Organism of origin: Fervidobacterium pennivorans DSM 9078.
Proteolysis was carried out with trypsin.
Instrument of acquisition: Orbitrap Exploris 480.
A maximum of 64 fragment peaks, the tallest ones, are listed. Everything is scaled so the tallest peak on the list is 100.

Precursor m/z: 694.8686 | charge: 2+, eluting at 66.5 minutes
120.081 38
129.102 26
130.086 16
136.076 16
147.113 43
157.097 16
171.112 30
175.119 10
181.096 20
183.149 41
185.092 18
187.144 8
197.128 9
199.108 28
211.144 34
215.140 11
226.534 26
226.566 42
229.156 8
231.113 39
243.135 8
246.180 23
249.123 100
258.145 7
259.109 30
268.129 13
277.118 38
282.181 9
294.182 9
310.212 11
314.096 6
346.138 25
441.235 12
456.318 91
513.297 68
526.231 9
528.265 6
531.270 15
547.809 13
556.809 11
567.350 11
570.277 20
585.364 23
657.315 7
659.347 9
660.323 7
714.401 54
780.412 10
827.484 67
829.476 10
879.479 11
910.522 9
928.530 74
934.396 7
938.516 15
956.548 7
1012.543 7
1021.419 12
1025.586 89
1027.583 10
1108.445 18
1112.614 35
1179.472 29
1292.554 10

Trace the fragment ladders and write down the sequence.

With a charge of 2+, the precursor at m/z 694.8686 amounts to 1387.723 Da as a neutral molecule.

y ladder, read from the C-terminal end, beginning with water plus a proton (19.018):
y1 147.113: +128.095 = K
y2 246.180: +99.067 = V
y4 456.318: +210.138 = a gap that fits L/I + P (order open)
y5 585.364: +129.046 = E
y6 714.401: +129.037 = E
y7 827.484: +113.083 = L/I
y8 928.530: +101.046 = T
y9 1025.586: +97.056 = P
y10 1112.614: +87.028 = S
From the end of the y ladder to the whole peptide (MH+): 276.12 = a gap that fits E + F (order open)

Together the steps give {276.12}SPTLEE{210.138}VK, with each open stretch written as its mass. L = Leu or Ile.

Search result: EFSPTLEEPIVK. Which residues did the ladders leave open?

276.12 = EF (calculated 276.111)
210.138 = PI (calculated 210.137)
Whole peptide: calculated 1387.723 Da, measured 1387.723.

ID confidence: 99%
Annotation: [(147.113, "y1"), (246.180, "y2"), (456.318, "y4"), (585.364, "y5"), (714.401, "y6"), (827.484, "y7"), (928.530, "y8"), (1025.586, "y9"), (513.297, "y9++"), (1112.614, "y10"), (556.809, "y10++"), (277.118, "b2"), (129.102, "y1-H2O"), (130.086, "y1-NH3"), (229.156, "y2-NH3"), (567.350, "y5-H2O"), (910.522, "y8-H2O"), (547.809, "y10-H2O++"), (259.109, "b2-H2O"), (346.138, "b3-H2O"), (657.315, "b6-H2O"), (249.123, "a2"), (157.097, "int(SP-CO)"), (171.112, "int(PT-CO)"), (181.096, "int(PT-H2O)"), (183.149, "int(PI-CO)"), (185.092, "int(SP)"), (187.144, "int(TL-CO)"), (197.128, "int(TL-H2O)"), (199.108, "int(PT)"), (211.144, "int(PI)"), (215.140, "int(TL)"), (243.135, "int(LE)"), (310.212, "int(PIV)"), (441.235, "int(PTLE)"), (570.277, "int(PTLEE)"), (120.081, "immonium F")]